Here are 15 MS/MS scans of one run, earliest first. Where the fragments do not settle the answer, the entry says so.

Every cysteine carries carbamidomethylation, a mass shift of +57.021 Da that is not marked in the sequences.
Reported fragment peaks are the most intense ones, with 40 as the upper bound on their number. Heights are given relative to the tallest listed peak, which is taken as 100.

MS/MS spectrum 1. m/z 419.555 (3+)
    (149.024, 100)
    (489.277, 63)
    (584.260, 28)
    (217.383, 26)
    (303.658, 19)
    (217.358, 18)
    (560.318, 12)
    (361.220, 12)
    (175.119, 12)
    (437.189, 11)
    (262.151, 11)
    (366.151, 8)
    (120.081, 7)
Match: NNHAFLAGAVSR
Match probability: 99%
Elemental formula: C54H85N19O16 | Matched intensity: 50% | Neutral mass: 1255.643 Da
Assignments:
    (149.024, 100) = ?
    (489.277, 63) = y5
    (584.260, 28) = b5
    (217.383, 26) = ?
    (303.658, 19) = ?
    (217.358, 18) = ?
    (560.318, 12) = y6
    (361.220, 12) = y3
    (175.119, 12) = y1
    (437.189, 11) = b4
    (262.151, 11) = y2
    (366.151, 8) = b3
    (120.081, 7) = F immonium

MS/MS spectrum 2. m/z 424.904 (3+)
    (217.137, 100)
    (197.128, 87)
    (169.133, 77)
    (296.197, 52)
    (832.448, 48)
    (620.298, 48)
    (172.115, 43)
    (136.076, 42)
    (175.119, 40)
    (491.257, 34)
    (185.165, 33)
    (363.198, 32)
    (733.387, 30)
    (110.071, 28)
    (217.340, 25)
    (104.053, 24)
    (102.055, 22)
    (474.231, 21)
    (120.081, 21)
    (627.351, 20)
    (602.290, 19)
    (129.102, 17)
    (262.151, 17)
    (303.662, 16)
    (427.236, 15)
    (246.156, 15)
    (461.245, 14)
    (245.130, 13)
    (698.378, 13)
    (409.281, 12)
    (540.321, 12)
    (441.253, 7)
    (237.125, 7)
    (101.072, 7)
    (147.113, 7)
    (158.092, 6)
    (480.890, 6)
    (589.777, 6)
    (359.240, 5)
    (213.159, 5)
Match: MIPVVIEQTSR
Match probability: 99%
Elemental formula: C55H97N15O17S | Matched intensity: 72% | Neutral mass: 1271.690 Da
Assignments:
    (217.137, 100) = a2
    (197.128, 87) = internal-PV
    (169.133, 77) = internal-PV-28
    (296.197, 52) = internal-PVV
    (832.448, 48) = y7
    (620.298, 48) = y5
    (172.115, 43) = ?
    (136.076, 42) = ?
    (175.119, 40) = y1
    (491.257, 34) = y4
    (185.165, 33) = internal-VI-28
    (363.198, 32) = y3
    (733.387, 30) = y6
    (110.071, 28) = ?
    (217.340, 25) = ?
    (104.053, 24) = M immonium
    (102.055, 22) = E immonium
    (474.231, 21) = y4-17
    (120.081, 21) = ?
    (627.351, 20) = ?
    (602.290, 19) = y5-18
    (129.102, 17) = ?
    (262.151, 17) = y2
    (303.662, 16) = ?
    (427.236, 15) = ?
    (246.156, 15) = ?
    (461.245, 14) = ?
    (245.130, 13) = b2
    (698.378, 13) = ?
    (409.281, 12) = internal-IPVV
    (540.321, 12) = b5
    (441.253, 7) = b4
    (237.125, 7) = y4-18(2+)
    (101.072, 7) = Q immonium
    (147.113, 7) = ?
    (158.092, 6) = y1-17
    (480.890, 6) = ?
    (589.777, 6) = ?
    (359.240, 5) = ?
    (213.159, 5) = internal-VI

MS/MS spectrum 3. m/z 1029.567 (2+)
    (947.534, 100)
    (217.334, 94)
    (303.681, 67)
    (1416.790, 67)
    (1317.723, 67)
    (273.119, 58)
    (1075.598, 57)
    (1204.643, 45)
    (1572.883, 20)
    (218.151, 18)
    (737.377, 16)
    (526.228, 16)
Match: SGQVNGVVLEKPIAEGYVAK
Match probability: 90%
Elemental formula: C92H152N24O29 | Matched intensity: 58% | Neutral mass: 2057.119 Da
Assignments:
    (947.534, 100) = ?
    (217.334, 94) = ?
    (303.681, 67) = ?
    (1416.790, 67) = y13
    (1317.723, 67) = y12
    (273.119, 58) = b3
    (1075.598, 57) = y10
    (1204.643, 45) = y11
    (1572.883, 20) = y15
    (218.151, 18) = y2
    (737.377, 16) = y7
    (526.228, 16) = b6-17

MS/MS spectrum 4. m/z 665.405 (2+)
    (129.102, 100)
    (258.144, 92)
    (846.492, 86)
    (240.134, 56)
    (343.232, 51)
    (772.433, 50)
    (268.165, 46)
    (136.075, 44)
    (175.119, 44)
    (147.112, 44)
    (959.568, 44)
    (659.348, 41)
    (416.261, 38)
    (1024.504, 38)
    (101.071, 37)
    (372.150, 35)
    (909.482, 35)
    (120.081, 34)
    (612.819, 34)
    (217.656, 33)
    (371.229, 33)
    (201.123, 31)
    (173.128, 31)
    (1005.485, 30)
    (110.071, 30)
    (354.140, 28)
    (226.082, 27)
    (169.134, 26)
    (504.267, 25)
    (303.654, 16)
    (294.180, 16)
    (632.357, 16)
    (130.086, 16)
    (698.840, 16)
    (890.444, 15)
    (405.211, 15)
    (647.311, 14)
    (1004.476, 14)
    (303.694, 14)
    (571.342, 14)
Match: LSGLITIKDIEK
Match probability: 99%
Elemental formula: C60H108N14O19 | Matched intensity: 44% | Neutral mass: 1328.795 Da
Assignments:
    (129.102, 100) = y1-18
    (258.144, 92) = b3
    (846.492, 86) = y7
    (240.134, 56) = b3-18
    (343.232, 51) = a4
    (772.433, 50) = ?
    (268.165, 46) = ?
    (136.075, 44) = ?
    (175.119, 44) = ?
    (147.112, 44) = y1
    (959.568, 44) = y8
    (659.348, 41) = ?
    (416.261, 38) = ?
    (1024.504, 38) = ?
    (101.071, 37) = ?
    (372.150, 35) = ?
    (909.482, 35) = ?
    (120.081, 34) = ?
    (612.819, 34) = ?
    (217.656, 33) = ?
    (371.229, 33) = b4
    (201.123, 31) = b2
    (173.128, 31) = a2
    (1005.485, 30) = ?
    (110.071, 30) = ?
    (354.140, 28) = ?
    (226.082, 27) = ?
    (169.134, 26) = ?
    (504.267, 25) = y4
    (303.654, 16) = ?
    (294.180, 16) = ?
    (632.357, 16) = y5
    (130.086, 16) = y1-17
    (698.840, 16) = ?
    (890.444, 15) = ?
    (405.211, 15) = ?
    (647.311, 14) = ?
    (1004.476, 14) = ?
    (303.694, 14) = ?
    (571.342, 14) = ?

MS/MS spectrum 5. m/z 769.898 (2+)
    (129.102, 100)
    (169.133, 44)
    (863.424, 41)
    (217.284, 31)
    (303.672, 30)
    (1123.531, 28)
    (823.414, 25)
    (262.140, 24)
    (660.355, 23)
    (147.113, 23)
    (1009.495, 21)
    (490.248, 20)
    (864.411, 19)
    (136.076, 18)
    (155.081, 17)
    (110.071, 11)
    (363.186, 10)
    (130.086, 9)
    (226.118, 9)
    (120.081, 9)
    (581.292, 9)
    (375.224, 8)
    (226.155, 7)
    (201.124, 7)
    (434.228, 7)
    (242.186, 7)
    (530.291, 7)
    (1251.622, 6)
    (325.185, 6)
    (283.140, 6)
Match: SSIKNWYGIDLDK
Match probability: 99%
Elemental formula: C70H107N17O22 | Matched intensity: 54% | Neutral mass: 1537.781 Da
Assignments:
    (129.102, 100) = y1-18
    (169.133, 44) = ?
    (863.424, 41) = ?
    (217.284, 31) = ?
    (303.672, 30) = ?
    (1123.531, 28) = y9
    (823.414, 25) = y7
    (262.140, 24) = y2
    (660.355, 23) = y6
    (147.113, 23) = y1
    (1009.495, 21) = y8
    (490.248, 20) = y4
    (864.411, 19) = ?
    (136.076, 18) = Y immonium
    (155.081, 17) = ?
    (110.071, 11) = ?
    (363.186, 10) = ?
    (130.086, 9) = y1-17
    (226.118, 9) = ?
    (120.081, 9) = ?
    (581.292, 9) = ?
    (375.224, 8) = y3
    (226.155, 7) = ?
    (201.124, 7) = ?
    (434.228, 7) = ?
    (242.186, 7) = ?
    (530.291, 7) = b5
    (1251.622, 6) = y10
    (325.185, 6) = ?
    (283.140, 6) = ?

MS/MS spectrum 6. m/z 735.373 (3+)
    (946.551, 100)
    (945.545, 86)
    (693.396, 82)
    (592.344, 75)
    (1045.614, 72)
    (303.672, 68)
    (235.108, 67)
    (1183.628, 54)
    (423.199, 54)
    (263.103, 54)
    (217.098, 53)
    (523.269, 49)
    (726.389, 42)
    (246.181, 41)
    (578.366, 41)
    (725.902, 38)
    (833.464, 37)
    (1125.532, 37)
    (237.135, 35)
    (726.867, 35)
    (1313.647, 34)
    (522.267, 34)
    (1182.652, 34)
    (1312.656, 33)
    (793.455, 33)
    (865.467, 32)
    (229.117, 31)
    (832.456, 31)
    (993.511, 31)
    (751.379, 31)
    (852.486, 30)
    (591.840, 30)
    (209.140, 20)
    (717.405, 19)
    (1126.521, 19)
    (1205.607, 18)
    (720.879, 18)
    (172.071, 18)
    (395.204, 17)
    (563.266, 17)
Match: EAANGPVLIDVPM[Oxidation]DYKDNVK
Match probability: 60%
Neutral mass: 2203.097 Da
Assignments:
    (946.551, 100) = ?
    (945.545, 86) = ?
    (693.396, 82) = ?
    (592.344, 75) = ?
    (1045.614, 72) = ?
    (303.672, 68) = ?
    (235.108, 67) = ?
    (1183.628, 54) = ?
    (423.199, 54) = ?
    (263.103, 54) = ?
    (217.098, 53) = ?
    (523.269, 49) = ?
    (726.389, 42) = ?
    (246.181, 41) = y2
    (578.366, 41) = ?
    (725.902, 38) = ?
    (833.464, 37) = ?
    (1125.532, 37) = y9
    (237.135, 35) = ?
    (726.867, 35) = y12(2+)
    (1313.647, 34) = ?
    (522.267, 34) = ?
    (1182.652, 34) = ?
    (1312.656, 33) = ?
    (793.455, 33) = ?
    (865.467, 32) = b9
    (229.117, 31) = ?
    (832.456, 31) = ?
    (993.511, 31) = y18-18(2+)
    (751.379, 31) = ?
    (852.486, 30) = ?
    (591.840, 30) = ?
    (209.140, 20) = ?
    (717.405, 19) = ?
    (1126.521, 19) = ?
    (1205.607, 18) = ?
    (720.879, 18) = ?
    (172.071, 18) = ?
    (395.204, 17) = ?
    (563.266, 17) = y9(2+)

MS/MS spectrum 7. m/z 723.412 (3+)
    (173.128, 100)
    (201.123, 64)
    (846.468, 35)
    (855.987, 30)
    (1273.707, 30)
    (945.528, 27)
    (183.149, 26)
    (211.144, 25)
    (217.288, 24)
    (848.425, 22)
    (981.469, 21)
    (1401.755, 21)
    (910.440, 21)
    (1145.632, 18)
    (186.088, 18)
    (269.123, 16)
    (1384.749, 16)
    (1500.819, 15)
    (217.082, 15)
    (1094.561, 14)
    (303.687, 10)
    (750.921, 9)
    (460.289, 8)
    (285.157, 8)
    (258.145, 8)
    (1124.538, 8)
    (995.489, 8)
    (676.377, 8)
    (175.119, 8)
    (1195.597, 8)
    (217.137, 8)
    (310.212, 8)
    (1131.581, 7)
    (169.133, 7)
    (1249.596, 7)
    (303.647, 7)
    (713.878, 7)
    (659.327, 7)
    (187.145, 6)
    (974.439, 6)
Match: TVVGTPIVQGATVVGTVEKQGK
Match probability: 90%
Elemental formula: C95H166N26O31 | Matched intensity: 65% | Neutral mass: 2167.214 Da
Assignments:
    (173.128, 100) = a2
    (201.123, 64) = b2
    (846.468, 35) = y8
    (855.987, 30) = y17(2+)
    (1273.707, 30) = y13
    (945.528, 27) = y9
    (183.149, 26) = internal-PI-28
    (211.144, 25) = internal-PI
    (217.288, 24) = ?
    (848.425, 22) = ?
    (981.469, 21) = ?
    (1401.755, 21) = y14
    (910.440, 21) = ?
    (1145.632, 18) = y11
    (186.088, 18) = internal-QG
    (269.123, 16) = ?
    (1384.749, 16) = y14-17
    (1500.819, 15) = y15
    (217.082, 15) = ?
    (1094.561, 14) = ?
    (303.687, 10) = ?
    (750.921, 9) = y15(2+)
    (460.289, 8) = y4
    (285.157, 8) = internal-VQG
    (258.145, 8) = internal-EK
    (1124.538, 8) = ?
    (995.489, 8) = ?
    (676.377, 8) = ?
    (175.119, 8) = ?
    (1195.597, 8) = ?
    (217.137, 8) = ?
    (310.212, 8) = internal-PIV
    (1131.581, 7) = ?
    (169.133, 7) = ?
    (1249.596, 7) = ?
    (303.647, 7) = ?
    (713.878, 7) = ?
    (659.327, 7) = ?
    (187.145, 6) = ?
    (974.439, 6) = ?

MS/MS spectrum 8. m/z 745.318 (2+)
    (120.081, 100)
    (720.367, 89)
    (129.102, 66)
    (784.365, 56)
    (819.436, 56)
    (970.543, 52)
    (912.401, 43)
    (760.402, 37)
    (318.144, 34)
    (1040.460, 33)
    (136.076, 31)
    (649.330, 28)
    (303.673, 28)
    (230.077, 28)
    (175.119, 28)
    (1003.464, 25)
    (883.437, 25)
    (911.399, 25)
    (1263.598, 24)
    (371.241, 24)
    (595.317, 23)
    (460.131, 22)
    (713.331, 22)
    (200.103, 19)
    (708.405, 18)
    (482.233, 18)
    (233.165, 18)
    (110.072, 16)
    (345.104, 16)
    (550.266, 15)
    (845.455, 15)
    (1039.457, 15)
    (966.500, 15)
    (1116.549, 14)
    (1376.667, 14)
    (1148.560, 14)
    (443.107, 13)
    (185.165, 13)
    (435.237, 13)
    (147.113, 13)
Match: DNDDFVAYDIM[Oxidation]R
Match probability: 99%
Elemental formula: C63H92N16O24S | Matched intensity: 50% | Neutral mass: 1488.621 Da
Assignments:
    (120.081, 100) = F immonium
    (720.367, 89) = y6-64
    (129.102, 66) = ?
    (784.365, 56) = y6
    (819.436, 56) = y7-64
    (970.543, 52) = ?
    (912.401, 43) = ?
    (760.402, 37) = ?
    (318.144, 34) = ?
    (1040.460, 33) = ?
    (136.076, 31) = Y immonium
    (649.330, 28) = y5-64
    (303.673, 28) = ?
    (230.077, 28) = b2
    (175.119, 28) = y1
    (1003.464, 25) = ?
    (883.437, 25) = y7
    (911.399, 25) = ?
    (1263.598, 24) = ?
    (371.241, 24) = y3-64
    (595.317, 23) = ?
    (460.131, 22) = b4
    (713.331, 22) = y5
    (200.103, 19) = ?
    (708.405, 18) = ?
    (482.233, 18) = ?
    (233.165, 18) = ?
    (110.072, 16) = ?
    (345.104, 16) = b3
    (550.266, 15) = y4
    (845.455, 15) = ?
    (1039.457, 15) = ?
    (966.500, 15) = y8-64
    (1116.549, 14) = ?
    (1376.667, 14) = ?
    (1148.560, 14) = ?
    (443.107, 13) = b4-17
    (185.165, 13) = ?
    (435.237, 13) = y3
    (147.113, 13) = ?

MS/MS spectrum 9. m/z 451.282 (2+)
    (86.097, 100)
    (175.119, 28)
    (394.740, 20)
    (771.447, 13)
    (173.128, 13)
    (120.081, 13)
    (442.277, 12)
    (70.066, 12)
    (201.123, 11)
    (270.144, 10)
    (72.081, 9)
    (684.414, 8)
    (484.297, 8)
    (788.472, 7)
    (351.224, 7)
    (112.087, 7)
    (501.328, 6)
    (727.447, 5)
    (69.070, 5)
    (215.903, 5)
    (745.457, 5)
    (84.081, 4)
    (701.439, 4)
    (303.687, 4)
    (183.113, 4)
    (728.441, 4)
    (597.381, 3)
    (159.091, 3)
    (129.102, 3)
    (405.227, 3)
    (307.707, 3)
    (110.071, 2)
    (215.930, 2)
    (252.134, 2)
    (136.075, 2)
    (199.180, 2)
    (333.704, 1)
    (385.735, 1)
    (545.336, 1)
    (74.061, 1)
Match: unknown
Neutral mass: 900.549 Da

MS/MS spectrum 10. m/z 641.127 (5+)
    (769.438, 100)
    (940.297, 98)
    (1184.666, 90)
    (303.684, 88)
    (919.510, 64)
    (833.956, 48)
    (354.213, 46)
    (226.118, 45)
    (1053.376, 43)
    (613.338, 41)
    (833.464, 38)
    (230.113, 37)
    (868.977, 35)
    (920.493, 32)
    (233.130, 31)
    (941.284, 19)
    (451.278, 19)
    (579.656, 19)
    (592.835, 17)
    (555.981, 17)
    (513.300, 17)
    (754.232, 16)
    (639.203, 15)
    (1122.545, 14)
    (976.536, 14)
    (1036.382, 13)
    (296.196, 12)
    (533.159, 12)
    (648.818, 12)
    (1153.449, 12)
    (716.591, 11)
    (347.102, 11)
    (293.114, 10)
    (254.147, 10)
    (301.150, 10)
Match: YEDCADADLVVITAGAPQKPGETRLDLVGK
Match probability: 90%
Elemental formula: C138H225N37O48S | Matched intensity: 71% | Neutral mass: 3200.599 Da
Assignments:
    (769.438, 100) = y14(2+)
    (940.297, 98) = b8
    (1184.666, 90) = y11
    (303.684, 88) = ?
    (919.510, 64) = y18(2+)
    (833.956, 48) = ?
    (354.213, 46) = internal-PQK
    (226.118, 45) = internal-PQ
    (1053.376, 43) = b9
    (613.338, 41) = y18(3+)
    (833.464, 38) = y16(2+)
    (230.113, 37) = internal-TAG
    (868.977, 35) = y17(2+)
    (920.493, 32) = ?
    (233.130, 31) = ?
    (941.284, 19) = ?
    (451.278, 19) = y8(2+)
    (579.656, 19) = y17(3+)
    (592.835, 17) = y11(2+)
    (555.981, 17) = y16(3+)
    (513.300, 17) = y14(3+)
    (754.232, 16) = b6
    (639.203, 15) = b5
    (1122.545, 14) = ?
    (976.536, 14) = ?
    (1036.382, 13) = ?
    (296.196, 12) = ?
    (533.159, 12) = ?
    (648.818, 12) = ?
    (1153.449, 12) = ?
    (716.591, 11) = ?
    (347.102, 11) = internal-DCA
    (293.114, 10) = b2
    (254.147, 10) = ?
    (301.150, 10) = internal-TAGA

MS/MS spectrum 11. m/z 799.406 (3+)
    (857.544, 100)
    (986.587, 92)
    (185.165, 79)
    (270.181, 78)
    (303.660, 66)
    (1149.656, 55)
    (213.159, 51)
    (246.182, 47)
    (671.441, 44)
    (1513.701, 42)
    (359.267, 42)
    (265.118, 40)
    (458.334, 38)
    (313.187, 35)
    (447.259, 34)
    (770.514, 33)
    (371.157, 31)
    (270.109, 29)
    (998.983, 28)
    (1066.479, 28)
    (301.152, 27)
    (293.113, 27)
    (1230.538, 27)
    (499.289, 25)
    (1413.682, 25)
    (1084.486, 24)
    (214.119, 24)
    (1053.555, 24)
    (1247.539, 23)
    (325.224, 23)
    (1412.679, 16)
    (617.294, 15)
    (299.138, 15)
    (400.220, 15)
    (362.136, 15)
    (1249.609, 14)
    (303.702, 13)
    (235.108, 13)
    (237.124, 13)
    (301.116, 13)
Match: QKVYDFSDTYYESVNVVIVK
Match probability: 90%
Elemental formula: C111H166N24O35 | Matched intensity: 65% | Neutral mass: 2395.196 Da
Assignments:
    (857.544, 100) = y8
    (986.587, 92) = y9
    (185.165, 79) = internal-VI-28
    (270.181, 78) = ?
    (303.660, 66) = ?
    (1149.656, 55) = y10
    (213.159, 51) = internal-VI
    (246.182, 47) = y2
    (671.441, 44) = y6
    (1513.701, 42) = ?
    (359.267, 42) = y3
    (265.118, 40) = internal-TY
    (458.334, 38) = y4
    (313.187, 35) = internal-VNV
    (447.259, 34) = ?
    (770.514, 33) = y7
    (371.157, 31) = ?
    (270.109, 29) = ?
    (998.983, 28) = ?
    (1066.479, 28) = b9-18
    (301.152, 27) = internal-SVN
    (293.113, 27) = internal-YE
    (1230.538, 27) = b10-17
    (499.289, 25) = ?
    (1413.682, 25) = ?
    (1084.486, 24) = b9
    (214.119, 24) = internal-VN
    (1053.555, 24) = ?
    (1247.539, 23) = b10
    (325.224, 23) = ?
    (1412.679, 16) = ?
    (617.294, 15) = b5-17
    (299.138, 15) = ?
    (400.220, 15) = internal-SVNV
    (362.136, 15) = ?
    (1249.609, 14) = ?
    (303.702, 13) = ?
    (235.108, 13) = internal-FS
    (237.124, 13) = internal-TY-28
    (301.116, 13) = ?

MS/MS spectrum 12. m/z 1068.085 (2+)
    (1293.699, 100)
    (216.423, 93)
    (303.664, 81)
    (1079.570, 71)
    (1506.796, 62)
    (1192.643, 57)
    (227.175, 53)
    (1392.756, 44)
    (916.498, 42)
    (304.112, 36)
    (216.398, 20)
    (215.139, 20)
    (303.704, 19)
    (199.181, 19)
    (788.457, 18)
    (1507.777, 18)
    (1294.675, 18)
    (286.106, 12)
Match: ILTSDVNVTLYQTNELLAK
Match probability: 90%
Elemental formula: C95H159N23O32 | Matched intensity: 67% | Neutral mass: 2134.155 Da
Assignments:
    (1293.699, 100) = y11
    (216.423, 93) = ?
    (303.664, 81) = ?
    (1079.570, 71) = y9
    (1506.796, 62) = y13
    (1192.643, 57) = y10
    (227.175, 53) = b2
    (1392.756, 44) = y12
    (916.498, 42) = y8
    (304.112, 36) = internal-TSD
    (216.398, 20) = ?
    (215.139, 20) = internal-LT
    (303.704, 19) = ?
    (199.181, 19) = a2
    (788.457, 18) = y7
    (1507.777, 18) = ?
    (1294.675, 18) = ?
    (286.106, 12) = ?

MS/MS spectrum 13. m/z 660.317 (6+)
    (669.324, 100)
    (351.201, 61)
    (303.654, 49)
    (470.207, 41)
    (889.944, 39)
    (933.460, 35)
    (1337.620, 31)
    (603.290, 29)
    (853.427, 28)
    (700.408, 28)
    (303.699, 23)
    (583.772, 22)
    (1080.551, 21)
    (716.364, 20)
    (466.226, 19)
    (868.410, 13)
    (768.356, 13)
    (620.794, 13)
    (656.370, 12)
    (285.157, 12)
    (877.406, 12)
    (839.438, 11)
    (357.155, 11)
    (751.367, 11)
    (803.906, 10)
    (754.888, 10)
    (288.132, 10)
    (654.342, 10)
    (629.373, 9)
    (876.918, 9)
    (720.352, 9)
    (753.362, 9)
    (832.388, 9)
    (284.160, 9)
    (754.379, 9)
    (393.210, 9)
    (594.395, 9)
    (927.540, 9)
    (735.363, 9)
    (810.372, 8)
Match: ATGMQDEDFEKPIVGVISTWAENTPCNIHLHDFGK
Match probability: 90%
Elemental formula: C174H262N46O56S2 | Matched intensity: 47% | Neutral mass: 3955.858 Da
Assignments:
    (669.324, 100) = y11(2+)
    (351.201, 61) = y3
    (303.654, 49) = ?
    (470.207, 41) = ?
    (889.944, 39) = ?
    (933.460, 35) = ?
    (1337.620, 31) = y11
    (603.290, 29) = y5
    (853.427, 28) = y7
    (700.408, 28) = ?
    (303.699, 23) = ?
    (583.772, 22) = ?
    (1080.551, 21) = y9
    (716.364, 20) = y6
    (466.226, 19) = y4
    (868.410, 13) = y15-17(2+)
    (768.356, 13) = y13-17(2+)
    (620.794, 13) = y10(2+)
    (656.370, 12) = ?
    (285.157, 12) = ?
    (877.406, 12) = ?
    (839.438, 11) = ?
    (357.155, 11) = ?
    (751.367, 11) = ?
    (803.906, 10) = ?
    (754.888, 10) = ?
    (288.132, 10) = internal-TW
    (654.342, 10) = ?
    (629.373, 9) = ?
    (876.918, 9) = y15(2+)
    (720.352, 9) = ?
    (753.362, 9) = ?
    (832.388, 9) = y14-18(2+)
    (284.160, 9) = ?
    (754.379, 9) = ?
    (393.210, 9) = ?
    (594.395, 9) = ?
    (927.540, 9) = ?
    (735.363, 9) = ?
    (810.372, 8) = ?

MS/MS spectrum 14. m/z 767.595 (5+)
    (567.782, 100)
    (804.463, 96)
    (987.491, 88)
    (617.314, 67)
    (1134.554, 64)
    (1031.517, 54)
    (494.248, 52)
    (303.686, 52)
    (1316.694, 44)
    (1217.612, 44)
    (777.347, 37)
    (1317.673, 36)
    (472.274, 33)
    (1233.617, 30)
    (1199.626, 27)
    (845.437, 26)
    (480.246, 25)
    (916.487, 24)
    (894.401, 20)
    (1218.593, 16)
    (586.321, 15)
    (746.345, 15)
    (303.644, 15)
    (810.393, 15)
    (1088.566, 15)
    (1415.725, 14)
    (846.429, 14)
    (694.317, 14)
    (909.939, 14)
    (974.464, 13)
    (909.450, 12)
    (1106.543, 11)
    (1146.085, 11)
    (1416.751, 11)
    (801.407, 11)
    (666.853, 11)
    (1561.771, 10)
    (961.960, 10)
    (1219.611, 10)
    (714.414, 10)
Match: IVPAQVHEDPLFVVVEPFSEWVVETAAMKNPDLK
Match probability: 90%
Elemental formula: C178H273N41O51S | Matched intensity: 38% | Neutral mass: 3832.939 Da
Assignments:
    (567.782, 100) = ?
    (804.463, 96) = ?
    (987.491, 88) = y26(3+)
    (617.314, 67) = ?
    (1134.554, 64) = ?
    (1031.517, 54) = y18(2+)
    (494.248, 52) = ?
    (303.686, 52) = ?
    (1316.694, 44) = y12
    (1217.612, 44) = y11
    (777.347, 37) = ?
    (1317.673, 36) = ?
    (472.274, 33) = y4
    (1233.617, 30) = ?
    (1199.626, 27) = b11
    (845.437, 26) = y7
    (480.246, 25) = ?
    (916.487, 24) = y8
    (894.401, 20) = ?
    (1218.593, 16) = ?
    (586.321, 15) = y5
    (746.345, 15) = internal-PFSEWV
    (303.644, 15) = ?
    (810.393, 15) = ?
    (1088.566, 15) = y10
    (1415.725, 14) = b25-17(2+)
    (846.429, 14) = ?
    (694.317, 14) = ?
    (909.939, 14) = ?
    (974.464, 13) = y17-17(2+)
    (909.450, 12) = y16(2+)
    (1106.543, 11) = ?
    (1146.085, 11) = ?
    (1416.751, 11) = ?
    (801.407, 11) = y14(2+)
    (666.853, 11) = ?
    (1561.771, 10) = ?
    (961.960, 10) = ?
    (1219.611, 10) = ?
    (714.414, 10) = y6

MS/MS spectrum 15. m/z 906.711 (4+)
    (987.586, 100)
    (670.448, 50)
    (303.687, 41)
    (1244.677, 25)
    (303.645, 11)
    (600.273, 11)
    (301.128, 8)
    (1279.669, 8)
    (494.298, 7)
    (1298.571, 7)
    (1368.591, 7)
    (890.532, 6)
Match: DLWNALSTASGKDVASFMDAWLEQPGYPLVTLK
Match probability: 60%
Neutral mass: 3622.815 Da
Assignments:
    (987.586, 100) = y9
    (670.448, 50) = y6
    (303.687, 41) = ?
    (1244.677, 25) = y11
    (303.645, 11) = ?
    (600.273, 11) = b5
    (301.128, 8) = internal-WN
    (1279.669, 8) = ?
    (494.298, 7) = y9(2+)
    (1298.571, 7) = ?
    (1368.591, 7) = ?
    (890.532, 6) = y8

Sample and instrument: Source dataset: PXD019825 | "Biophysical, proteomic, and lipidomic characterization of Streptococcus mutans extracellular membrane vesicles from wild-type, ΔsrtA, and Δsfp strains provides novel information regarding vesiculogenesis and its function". Sample origin: Streptococcus mutans serotype C. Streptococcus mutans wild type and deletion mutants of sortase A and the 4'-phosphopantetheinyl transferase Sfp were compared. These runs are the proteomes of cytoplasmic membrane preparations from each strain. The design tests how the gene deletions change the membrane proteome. Conditions of this sample: material: cytoplasmic membrane; medium: Terleckyj defined medium; genotype: wild type. Digestion enzyme: trypsin. Data were collected on Q Exactive HF.